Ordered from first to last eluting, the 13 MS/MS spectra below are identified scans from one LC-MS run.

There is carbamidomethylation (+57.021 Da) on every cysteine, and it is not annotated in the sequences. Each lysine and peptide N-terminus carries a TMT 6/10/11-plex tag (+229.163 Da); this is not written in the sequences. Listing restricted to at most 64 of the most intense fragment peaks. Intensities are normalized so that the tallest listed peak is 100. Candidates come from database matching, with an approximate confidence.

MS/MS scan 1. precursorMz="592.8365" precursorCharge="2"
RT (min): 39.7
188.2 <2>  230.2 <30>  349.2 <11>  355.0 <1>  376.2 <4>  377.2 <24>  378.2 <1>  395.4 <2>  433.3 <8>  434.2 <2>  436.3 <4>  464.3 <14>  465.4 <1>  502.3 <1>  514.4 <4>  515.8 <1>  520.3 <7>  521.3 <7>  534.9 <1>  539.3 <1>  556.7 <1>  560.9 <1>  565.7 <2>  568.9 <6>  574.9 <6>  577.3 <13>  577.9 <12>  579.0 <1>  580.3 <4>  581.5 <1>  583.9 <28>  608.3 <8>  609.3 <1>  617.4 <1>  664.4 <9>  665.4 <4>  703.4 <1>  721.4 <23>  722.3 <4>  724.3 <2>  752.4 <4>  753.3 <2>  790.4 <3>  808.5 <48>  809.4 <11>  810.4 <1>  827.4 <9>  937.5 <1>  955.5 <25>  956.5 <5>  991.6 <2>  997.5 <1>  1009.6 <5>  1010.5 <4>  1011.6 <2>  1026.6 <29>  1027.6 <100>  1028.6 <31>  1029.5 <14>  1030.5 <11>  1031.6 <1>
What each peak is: 376.2 y1 +K | 433.3 y2 +G | 520.3 y3 +S | 577.3 y4 +G | 664.4 y5 +S | 721.4 y6 +G | 808.5 y7 +S | 377.2 b1 +F | 464.3 b2 +S | 521.3 b3 +G | 608.3 b4 +S | 665.4 b5 +G | 752.4 b6 +S | 790.4 y7-H2O | 349.2 a1 | 436.3 a2 | 580.3 a4 | 583.9 p-H2O²⁺ | 378.2 b1 iso1 | 434.2 y2 iso1 | 465.4 b2 iso1 | 609.3 b4 iso1 | 722.3 y6 iso1 | 753.3 b6 iso1
Suggested sequence: FSGSGSGK
P(correct): 99%
Runners-up: -
Modified residues: only the fixed ones
Elemental formula: C46[13C]8H87N11[15N]2O16
Calculated mass: 1183.6603 Da
Precursor error: -1.5 ppm
Bond coverage: 7 of 7

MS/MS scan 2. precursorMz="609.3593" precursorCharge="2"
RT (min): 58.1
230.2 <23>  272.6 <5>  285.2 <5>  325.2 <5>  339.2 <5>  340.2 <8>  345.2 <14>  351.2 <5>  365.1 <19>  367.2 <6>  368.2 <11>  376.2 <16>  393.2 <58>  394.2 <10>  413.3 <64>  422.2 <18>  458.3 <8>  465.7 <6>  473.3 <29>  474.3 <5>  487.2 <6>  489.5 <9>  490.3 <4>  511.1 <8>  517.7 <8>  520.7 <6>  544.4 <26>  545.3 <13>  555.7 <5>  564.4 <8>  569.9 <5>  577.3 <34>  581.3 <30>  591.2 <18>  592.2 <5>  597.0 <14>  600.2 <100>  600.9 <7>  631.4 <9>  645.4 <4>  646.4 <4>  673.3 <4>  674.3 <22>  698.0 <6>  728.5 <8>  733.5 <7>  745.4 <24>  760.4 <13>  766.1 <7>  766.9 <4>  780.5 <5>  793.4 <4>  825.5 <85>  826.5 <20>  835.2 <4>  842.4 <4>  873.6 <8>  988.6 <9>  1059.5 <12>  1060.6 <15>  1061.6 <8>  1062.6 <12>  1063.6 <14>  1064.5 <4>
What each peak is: 376.2 y1 +K | 473.3 y2 +P | 544.4 y3 +A | 673.3 y4 +E | 760.4 y5 +S | 873.6 y6 +L | 345.2 b1 +D | 458.3 b2 +L | 545.3 b3 +S | 674.3 b4 +E | 745.4 b5 +A | 842.4 b6 +P | 646.4 a4 | 600.2 p-H2O²⁺ | 474.3 y2 iso1
Suggested sequence: DLSEAPK
P(correct): 99%
Runners-up: -
Modified residues: only the fixed ones
Elemental formula: C48[13C]8H94N10[15N]2O17
Calculated mass: 1216.7069 Da
Precursor error: -2.3 ppm
Bond coverage: 6 of 6

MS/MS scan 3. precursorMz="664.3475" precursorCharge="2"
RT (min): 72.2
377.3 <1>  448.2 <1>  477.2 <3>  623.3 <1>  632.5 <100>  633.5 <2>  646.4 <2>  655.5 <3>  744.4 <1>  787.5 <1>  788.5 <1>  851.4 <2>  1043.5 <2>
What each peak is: 477.2 y5 | 623.3 b3 +FVM[Oxidation] | 851.4 b5 +VE | 448.2 a2 | 655.5 p-H2O²⁺
Suggested sequence: FVM[Oxidation]VESGASR
P(correct): 90%
Runners-up: -
Modified residues: oxidation on M3
Elemental formula: C54[13C]4H95N14[15N]O18S
Calculated mass: 1326.6805 Da
Precursor error: -0.0 ppm
Bond coverage: 2 of 9

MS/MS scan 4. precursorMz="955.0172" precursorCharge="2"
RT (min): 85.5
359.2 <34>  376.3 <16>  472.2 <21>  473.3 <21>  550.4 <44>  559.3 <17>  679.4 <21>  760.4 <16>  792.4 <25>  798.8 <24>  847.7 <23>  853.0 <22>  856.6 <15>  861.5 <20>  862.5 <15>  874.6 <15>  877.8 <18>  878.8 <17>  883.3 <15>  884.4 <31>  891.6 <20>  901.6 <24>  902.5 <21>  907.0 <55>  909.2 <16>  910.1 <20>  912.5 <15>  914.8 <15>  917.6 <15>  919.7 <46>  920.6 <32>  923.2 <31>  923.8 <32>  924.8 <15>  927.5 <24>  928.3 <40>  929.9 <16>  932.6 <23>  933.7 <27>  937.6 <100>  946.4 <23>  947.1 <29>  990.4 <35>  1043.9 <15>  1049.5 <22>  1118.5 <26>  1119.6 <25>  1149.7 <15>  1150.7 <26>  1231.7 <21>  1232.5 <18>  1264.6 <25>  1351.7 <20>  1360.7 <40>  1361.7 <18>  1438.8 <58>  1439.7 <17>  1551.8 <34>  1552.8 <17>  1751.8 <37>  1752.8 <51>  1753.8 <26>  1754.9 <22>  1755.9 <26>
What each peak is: 376.3 y1 +K | 550.4 y3 +SS | 919.7 y6 +QLQ | 1149.7 y8 +TE | 359.2 b1 +E | 472.2 b2 +I | 559.3 b3 +S | 760.4 b5 +SN | 861.5 b6 +T | 990.4 b7 +E | 1118.5 b8 +Q | 1231.7 b9 +L | 920.6 y6 iso1 | 1232.5 b9 iso1
Suggested sequence: EISSNTEQLQSSK
P(correct): 99%
Runners-up: -
Modified residues: only the fixed ones
Elemental formula: C74[13C]8H139N19[15N]2O30
Calculated mass: 1908.0206 Da
Precursor error: -0.4 ppm
Bond coverage: 10 of 12

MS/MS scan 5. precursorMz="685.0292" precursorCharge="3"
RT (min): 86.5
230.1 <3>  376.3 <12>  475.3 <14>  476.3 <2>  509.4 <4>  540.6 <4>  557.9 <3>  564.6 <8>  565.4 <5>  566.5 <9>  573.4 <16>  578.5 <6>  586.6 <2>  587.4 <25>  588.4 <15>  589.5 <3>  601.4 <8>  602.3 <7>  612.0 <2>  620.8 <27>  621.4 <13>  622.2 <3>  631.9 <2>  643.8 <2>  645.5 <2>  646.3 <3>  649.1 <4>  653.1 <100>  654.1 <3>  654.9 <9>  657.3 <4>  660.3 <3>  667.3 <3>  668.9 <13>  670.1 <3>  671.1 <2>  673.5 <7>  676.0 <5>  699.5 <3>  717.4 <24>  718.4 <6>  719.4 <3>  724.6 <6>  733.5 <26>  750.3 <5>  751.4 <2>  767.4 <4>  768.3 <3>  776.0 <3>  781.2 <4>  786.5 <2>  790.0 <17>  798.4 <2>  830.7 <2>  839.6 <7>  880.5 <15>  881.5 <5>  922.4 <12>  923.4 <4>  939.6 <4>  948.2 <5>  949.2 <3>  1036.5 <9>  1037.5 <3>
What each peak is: 376.3 y1 +K | 475.3 y2 +V | 588.4 y3 +L | 717.4 y4 +E | 880.5 y5 +Y | 509.4 y6²⁺ +H | 566.5 y7²⁺ +N | 750.3 b4 | 922.4 b6 +GD | 1036.5 b7 +N | 587.4 b8²⁺ +H | 668.9 b9²⁺ +Y | 733.5 b10²⁺ +E | 790.0 b11²⁺ +L | 839.6 b12²⁺ +V | 476.3 y2 iso1 | 589.5 y3 iso1 | 718.4 y4 iso1 | 751.4 b4 iso1 | 881.5 y5 iso1 | 923.4 b6 iso1 | 1037.5 b7 iso1
Suggested sequence: TQYQGDNHYELVK
P(correct): 99%
Runners-up: -
Modified residues: only the fixed ones
Elemental formula: C86[13C]8H143N21[15N]2O28
Calculated mass: 2052.0682 Da
Precursor error: -1.2 ppm
Bond coverage: 8 of 12

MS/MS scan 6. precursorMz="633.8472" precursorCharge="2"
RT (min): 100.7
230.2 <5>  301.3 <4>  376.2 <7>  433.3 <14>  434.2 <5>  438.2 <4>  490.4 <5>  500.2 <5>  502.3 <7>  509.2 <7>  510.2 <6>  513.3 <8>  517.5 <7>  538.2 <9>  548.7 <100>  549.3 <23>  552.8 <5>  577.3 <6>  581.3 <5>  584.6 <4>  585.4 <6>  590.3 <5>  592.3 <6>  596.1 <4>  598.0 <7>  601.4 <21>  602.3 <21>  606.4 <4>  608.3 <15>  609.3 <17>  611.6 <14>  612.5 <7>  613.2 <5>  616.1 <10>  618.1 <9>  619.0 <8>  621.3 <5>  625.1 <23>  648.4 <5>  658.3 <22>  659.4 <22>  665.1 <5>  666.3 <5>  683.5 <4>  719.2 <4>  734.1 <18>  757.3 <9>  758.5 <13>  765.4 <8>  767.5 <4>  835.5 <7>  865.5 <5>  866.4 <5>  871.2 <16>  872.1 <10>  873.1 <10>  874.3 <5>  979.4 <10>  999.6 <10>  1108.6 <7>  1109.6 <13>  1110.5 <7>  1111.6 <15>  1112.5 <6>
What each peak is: 502.3 y4 | 765.4 b4 | 979.4 b6 +LT | 618.1 b3-H2O | 608.3 a3 | 625.1 p-H2O²⁺
Suggested sequence: YENELTLR
P(correct): 85%
Runners-up: -
Modified residues: only the fixed ones
Elemental formula: C53[13C]4H92N13[15N]O18
Calculated mass: 1265.6819 Da
Precursor error: -1.6 ppm
Bond coverage: 2 of 7

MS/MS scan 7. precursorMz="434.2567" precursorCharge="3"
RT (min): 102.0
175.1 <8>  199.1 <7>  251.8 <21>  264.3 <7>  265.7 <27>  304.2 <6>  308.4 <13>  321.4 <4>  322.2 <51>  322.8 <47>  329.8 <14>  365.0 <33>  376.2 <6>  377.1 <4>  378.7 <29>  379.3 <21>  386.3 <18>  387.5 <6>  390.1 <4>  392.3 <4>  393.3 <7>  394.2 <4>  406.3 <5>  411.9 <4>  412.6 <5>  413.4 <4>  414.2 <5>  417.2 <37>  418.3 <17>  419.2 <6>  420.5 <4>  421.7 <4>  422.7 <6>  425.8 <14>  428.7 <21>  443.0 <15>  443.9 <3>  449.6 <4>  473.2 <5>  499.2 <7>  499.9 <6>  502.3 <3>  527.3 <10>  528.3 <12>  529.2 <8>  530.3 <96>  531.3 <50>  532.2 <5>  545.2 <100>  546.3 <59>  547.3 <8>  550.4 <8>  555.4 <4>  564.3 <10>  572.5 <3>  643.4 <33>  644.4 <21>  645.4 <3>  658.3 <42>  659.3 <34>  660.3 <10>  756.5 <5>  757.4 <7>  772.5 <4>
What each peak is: 175.1 y1 +R | 304.2 y2 +E | 417.2 y3 +L | 545.2 y4 +Q | 658.3 y5 +L | 329.8 y5²⁺ | 386.3 y6²⁺ +L | 393.3 b1 +Y | 530.3 b2 +H | 265.7 b2²⁺ | 643.4 b3 +L | 322.2 b3²⁺ | 756.5 b4 +L | 378.7 b4²⁺ | 443.0 b5²⁺ +Q | 564.3 b7²⁺ +LE | 527.3 y4-H2O | 528.3 y4-NH3 | 502.3 a2
Suggested sequence: YHLLQLER
P(correct): 99%
Runners-up: -
Modified residues: only the fixed ones
Elemental formula: C57[13C]4H98N15[15N]O15
Calculated mass: 1299.7502 Da
Precursor error: -1.5 ppm
Bond coverage: 7 of 7

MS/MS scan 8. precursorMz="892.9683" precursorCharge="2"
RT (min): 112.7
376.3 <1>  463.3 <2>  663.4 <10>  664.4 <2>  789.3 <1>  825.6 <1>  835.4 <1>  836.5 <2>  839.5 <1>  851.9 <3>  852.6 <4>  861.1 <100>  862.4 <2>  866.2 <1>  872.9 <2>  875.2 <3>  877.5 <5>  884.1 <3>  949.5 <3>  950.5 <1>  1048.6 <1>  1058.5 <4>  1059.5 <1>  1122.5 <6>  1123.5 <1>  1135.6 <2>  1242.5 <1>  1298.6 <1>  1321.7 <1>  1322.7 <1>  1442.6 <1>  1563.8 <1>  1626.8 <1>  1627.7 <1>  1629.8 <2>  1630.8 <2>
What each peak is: 376.3 y1 +K | 463.3 y2 +S | 663.4 y4 +SI | 949.5 y7 +NGD | 1122.5 b8 | 884.1 p-H2O²⁺ | 664.4 y4 iso1 | 1123.5 b8 iso1
Suggested sequence: SM[Oxidation]WSVNGDSISK
P(correct): 90%
Runners-up: -
Modified residues: oxidation on M2
Elemental formula: C71[13C]8H127N17[15N]2O25S
Calculated mass: 1783.9180 Da
Precursor error: +2.2 ppm
Bond coverage: 4 of 11

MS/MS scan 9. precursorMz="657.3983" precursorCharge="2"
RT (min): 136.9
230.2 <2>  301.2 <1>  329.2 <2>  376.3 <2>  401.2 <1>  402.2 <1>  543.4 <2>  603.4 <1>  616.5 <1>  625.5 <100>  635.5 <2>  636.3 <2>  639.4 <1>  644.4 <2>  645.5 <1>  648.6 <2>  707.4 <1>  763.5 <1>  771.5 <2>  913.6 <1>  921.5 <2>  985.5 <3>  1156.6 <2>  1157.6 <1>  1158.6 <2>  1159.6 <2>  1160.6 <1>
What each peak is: 376.3 y1 +K | 985.5 y6 | 644.4 b4 | 648.6 p-H2O²⁺
Suggested sequence: VTITFM[Oxidation]K
P(correct): 90%
Runners-up: -
Modified residues: oxidation on M6
Elemental formula: C55[13C]8H106N10[15N]2O15S
Calculated mass: 1312.7830 Da
Precursor error: -0.8 ppm
Bond coverage: 3 of 6

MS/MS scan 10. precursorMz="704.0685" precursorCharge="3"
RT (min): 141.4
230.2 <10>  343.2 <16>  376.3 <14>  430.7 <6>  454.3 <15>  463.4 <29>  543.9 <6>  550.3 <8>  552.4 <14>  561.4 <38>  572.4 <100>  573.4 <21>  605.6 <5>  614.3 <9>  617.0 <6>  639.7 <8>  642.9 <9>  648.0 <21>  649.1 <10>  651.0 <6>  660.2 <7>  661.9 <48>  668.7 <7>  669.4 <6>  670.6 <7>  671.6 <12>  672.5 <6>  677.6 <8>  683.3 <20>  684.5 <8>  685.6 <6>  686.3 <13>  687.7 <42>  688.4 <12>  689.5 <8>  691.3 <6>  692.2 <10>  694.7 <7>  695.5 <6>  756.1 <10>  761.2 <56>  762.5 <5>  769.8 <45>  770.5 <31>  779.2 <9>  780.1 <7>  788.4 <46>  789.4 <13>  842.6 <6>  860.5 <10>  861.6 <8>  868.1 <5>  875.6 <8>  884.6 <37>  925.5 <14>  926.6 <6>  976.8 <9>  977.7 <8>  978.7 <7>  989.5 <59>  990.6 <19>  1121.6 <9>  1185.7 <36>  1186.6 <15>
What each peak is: 376.3 y1 +K | 572.4 y3 +PV | 788.4 y5 +SE | 925.5 y6 +H | 463.4 y6²⁺ | 1121.6 y8 +PV | 561.4 y8²⁺ | 884.6 y14²⁺ | 343.2 b1 +L | 614.3 b4 +PSS | 860.5 b6 +FV | 430.7 b6²⁺ | 989.5 b7 +E | 543.9 b8²⁺ +P | 1185.7 b9 +V | 661.9 b10²⁺ +H | 769.8 b12²⁺ +SE | 868.1 b14²⁺ +PV | 683.3 y4-H2O | 617.0 y9-H2O²⁺ | 875.6 y14-H2O²⁺ | 842.6 b6-H2O | 573.4 y3 iso1 | 684.5 y4-H2O iso1 | 789.4 y5 iso1 | 926.6 y6 iso1 | 990.6 b7 iso1 | 1186.6 b9 iso1
Suggested sequence: LPSSFVEPVHSEPVK
P(correct): 99%
Runners-up: -
Modified residues: only the fixed ones
Elemental formula: C92[13C]8H158N20[15N]2O27
Calculated mass: 2109.1876 Da
Precursor error: -1.9 ppm
Bond coverage: 9 of 14

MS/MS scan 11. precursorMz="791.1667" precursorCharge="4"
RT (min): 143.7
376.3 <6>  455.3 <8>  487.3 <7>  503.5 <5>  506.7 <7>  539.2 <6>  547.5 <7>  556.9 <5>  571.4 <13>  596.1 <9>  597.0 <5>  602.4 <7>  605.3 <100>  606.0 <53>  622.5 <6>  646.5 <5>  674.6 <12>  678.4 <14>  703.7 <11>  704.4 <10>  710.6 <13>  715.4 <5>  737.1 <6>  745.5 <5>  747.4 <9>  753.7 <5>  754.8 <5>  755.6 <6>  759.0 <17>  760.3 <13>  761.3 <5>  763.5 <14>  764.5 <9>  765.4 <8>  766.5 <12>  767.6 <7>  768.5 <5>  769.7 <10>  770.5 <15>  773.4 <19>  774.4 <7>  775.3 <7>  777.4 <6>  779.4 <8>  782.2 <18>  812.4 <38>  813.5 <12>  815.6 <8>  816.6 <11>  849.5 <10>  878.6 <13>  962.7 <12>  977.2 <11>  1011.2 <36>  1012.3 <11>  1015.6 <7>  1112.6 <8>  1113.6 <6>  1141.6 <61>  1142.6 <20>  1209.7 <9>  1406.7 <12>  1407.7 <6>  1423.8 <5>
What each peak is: 760.3 y7 | 1015.6 y10 +PSA | 1112.6 y11 +P | 556.9 y11²⁺ | 1209.7 y12 +P | 605.3 y12²⁺ | 710.6 y14²⁺ +PL | 878.6 y18²⁺ | 962.7 y20²⁺ +PA | 1011.2 y21²⁺ +P | 487.3 b2 +EQ | 849.5 b6 | 1141.6 b8 +YE | 571.4 b8²⁺ | 1406.7 b11 +PPA | 977.2 b17²⁺ | 1113.6 y11 iso1 | 1142.6 b8 iso1 | 1407.7 b11 iso1
Suggested sequence: EQPPPAYEPPAPAPAPLPPPSAPSVQSSR
P(correct): 90%
Runners-up: -
Modified residues: only the fixed ones
Elemental formula: C141[13C]4H222N35[15N]O43
Calculated mass: 3160.6396 Da
Precursor error: -0.6 ppm
Bond coverage: 10 of 28

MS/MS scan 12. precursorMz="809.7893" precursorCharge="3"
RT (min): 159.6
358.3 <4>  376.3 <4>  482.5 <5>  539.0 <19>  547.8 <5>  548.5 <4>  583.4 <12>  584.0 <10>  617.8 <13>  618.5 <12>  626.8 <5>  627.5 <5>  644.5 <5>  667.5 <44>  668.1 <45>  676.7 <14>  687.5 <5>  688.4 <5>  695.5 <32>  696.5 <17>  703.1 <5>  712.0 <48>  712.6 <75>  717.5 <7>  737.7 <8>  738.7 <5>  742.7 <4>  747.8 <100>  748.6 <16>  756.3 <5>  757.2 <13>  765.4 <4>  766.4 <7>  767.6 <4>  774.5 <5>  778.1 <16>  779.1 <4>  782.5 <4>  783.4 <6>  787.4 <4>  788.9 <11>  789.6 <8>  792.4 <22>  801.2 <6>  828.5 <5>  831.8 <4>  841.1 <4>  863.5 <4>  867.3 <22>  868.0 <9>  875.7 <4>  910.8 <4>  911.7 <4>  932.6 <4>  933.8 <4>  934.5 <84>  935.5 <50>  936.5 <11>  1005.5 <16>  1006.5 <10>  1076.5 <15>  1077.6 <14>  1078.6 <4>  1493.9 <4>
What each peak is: 695.5 y7 | 766.4 y8 +A | 934.5 y10 +PA | 1005.5 y11 +A | 1076.5 y12 +A | 539.0 y12²⁺ | 667.5 y15²⁺ +ASV | 774.5 y17²⁺ +TL | 358.3 b1 +Q | 583.4 b10²⁺ | 676.7 b12²⁺ +SV | 712.0 b13²⁺ +A | 1493.9 b14 +A | 747.8 b14²⁺ | 867.3 b17²⁺ +PAA | 792.4 b6-NH3 | 863.5 b7-NH3 | 696.5 y7 iso1 | 767.6 y8 iso1 | 935.5 y10 iso1 | 1006.5 y11 iso1
Suggested sequence: QPPASVATLASVAAPAAPPASAPR
P(correct): 90%
Runners-up: -
Modified residues: only the fixed ones
Elemental formula: C105[13C]4H180N29[15N]O32
Calculated mass: 2426.3484 Da
Precursor error: -1.0 ppm
Bond coverage: 9 of 23

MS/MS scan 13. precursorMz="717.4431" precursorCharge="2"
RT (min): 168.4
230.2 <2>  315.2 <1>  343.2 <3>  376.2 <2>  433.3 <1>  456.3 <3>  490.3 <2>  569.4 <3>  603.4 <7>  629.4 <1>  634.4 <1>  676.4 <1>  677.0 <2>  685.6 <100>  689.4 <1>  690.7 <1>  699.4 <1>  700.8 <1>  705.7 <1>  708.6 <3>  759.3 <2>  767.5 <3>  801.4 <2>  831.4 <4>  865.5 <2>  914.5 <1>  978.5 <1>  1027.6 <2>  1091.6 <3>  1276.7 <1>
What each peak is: 376.2 y1 +K | 490.3 y2 +N | 603.4 y3 +L | 1091.6 y7 | 343.2 b1 +I | 456.3 b2 +L | 569.4 b3 +L | 831.4 b5 +M[Oxidation]D | 315.2 a1 | 708.6 p-H2O²⁺
Suggested sequence: ILLM[Oxidation]DLNK
P(correct): 99%
Runners-up: -
Modified residues: oxidation on M4
Elemental formula: C59[13C]8H118N12[15N]2O17S
Calculated mass: 1432.8729 Da
Precursor error: -0.9 ppm
Bond coverage: 6 of 7

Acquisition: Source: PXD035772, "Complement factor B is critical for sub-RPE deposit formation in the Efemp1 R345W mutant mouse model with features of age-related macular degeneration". This sample is of Mus musculus origin. Whole eyes minus lens; reduction, alkylation, ethanol-chloroform precipitation, trypsin digestion, TMT11 labelling, pooled, high-pH reversed-phase fractionation into 12 fractions, SPS-MS3 on Orbitrap Fusion Lumos. The digestion used trypsin. Instrument = Orbitrap Fusion Lumos; fragmentation = CID. Fragments were measured at unit resolution, so match them within 0.5 m/z.